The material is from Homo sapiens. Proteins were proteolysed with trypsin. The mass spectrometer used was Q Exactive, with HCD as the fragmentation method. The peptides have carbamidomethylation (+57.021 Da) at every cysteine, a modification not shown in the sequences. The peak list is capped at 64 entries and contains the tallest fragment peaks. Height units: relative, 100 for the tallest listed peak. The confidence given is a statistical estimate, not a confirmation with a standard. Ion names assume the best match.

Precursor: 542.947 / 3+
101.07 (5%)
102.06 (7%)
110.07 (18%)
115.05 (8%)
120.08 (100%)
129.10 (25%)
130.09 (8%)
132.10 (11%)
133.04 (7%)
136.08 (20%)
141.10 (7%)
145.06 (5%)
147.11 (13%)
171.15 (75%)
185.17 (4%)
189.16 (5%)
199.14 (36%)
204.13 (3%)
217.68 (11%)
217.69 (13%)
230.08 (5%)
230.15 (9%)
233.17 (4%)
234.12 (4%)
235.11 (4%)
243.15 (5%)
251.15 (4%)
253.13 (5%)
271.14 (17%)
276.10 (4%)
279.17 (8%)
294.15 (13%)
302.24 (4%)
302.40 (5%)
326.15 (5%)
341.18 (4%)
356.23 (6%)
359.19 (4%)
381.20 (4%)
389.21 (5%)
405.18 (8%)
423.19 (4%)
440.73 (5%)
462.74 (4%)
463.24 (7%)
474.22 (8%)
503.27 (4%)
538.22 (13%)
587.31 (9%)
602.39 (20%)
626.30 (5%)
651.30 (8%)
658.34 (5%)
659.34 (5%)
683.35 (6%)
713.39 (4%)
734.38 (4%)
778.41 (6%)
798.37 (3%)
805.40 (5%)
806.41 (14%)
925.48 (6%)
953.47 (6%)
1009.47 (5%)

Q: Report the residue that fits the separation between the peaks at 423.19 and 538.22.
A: The residue matching the gap of 115.03 is aspartate (D), residue mass 115.03.

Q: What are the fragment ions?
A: 147.11: y1+ +K; 294.15: y2+ +M[Oxidation]; 423.19: y3+ +E; 538.22: y4+ +D; 651.30: y5+ +L; 798.37: y6+ +F; 199.14: b2+ +VV; 129.10: y1-H2O+; 130.09: y1-NH3+; 230.15: y2-CH4SO+; 359.19: y3-CH4SO+; 405.18: y3-H2O+; 474.22: y4-CH4SO+; 587.31: y5-CH4SO+; 734.38: y6-CH4SO+; 1009.47: y8-CH4SO+; 658.34: b10-H2O++; 171.15: a2+; 276.10: int(M[Oxidation]Q); 356.23: int(LK[GG]); 503.27: int(LK[GG]M[Oxidation]); 101.07: Imm-Q; 102.06: Imm-E; 120.08: Imm-F

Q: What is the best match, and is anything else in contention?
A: VVLK[GG]M[Oxidation]QFLDEM[Oxidation]K
ID confidence: high

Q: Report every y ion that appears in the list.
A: y1, y2, y3, y4, y5 and y6.

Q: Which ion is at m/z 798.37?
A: The signal at m/z 798.37 corresponds to y6+, namely the last 6 residues (FLDEMK), charge 1+.